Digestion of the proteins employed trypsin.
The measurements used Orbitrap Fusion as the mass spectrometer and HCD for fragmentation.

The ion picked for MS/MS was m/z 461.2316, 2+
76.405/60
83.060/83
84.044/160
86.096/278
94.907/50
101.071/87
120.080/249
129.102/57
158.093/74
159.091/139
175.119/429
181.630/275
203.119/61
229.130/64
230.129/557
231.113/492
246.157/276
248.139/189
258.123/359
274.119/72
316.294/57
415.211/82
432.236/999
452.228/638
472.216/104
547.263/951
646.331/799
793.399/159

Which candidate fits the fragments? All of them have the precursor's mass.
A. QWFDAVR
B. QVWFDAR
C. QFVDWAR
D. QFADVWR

QFVDWAR, candidate C. Matches among the b and y ions: 2 for A, 3 for B, 6 for C and 3 for D.

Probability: 99%
Interpreted peaks: y3 = 432.236, y4 = 547.263, y5 = 646.331, p-H2O++ = 452.228, y1 = 175.119, b2-H2O = 258.123, y2 = 246.157, imm(F) = 120.080, a2 = 248.139, imm(Q-NH3) = 84.044, y6 = 793.399, imm(W) = 159.091, b4-H2O = 472.216, a1 = 101.071, y3-NH3 = 415.211, y1-NH3 = 158.093, y2-NH3 = 229.130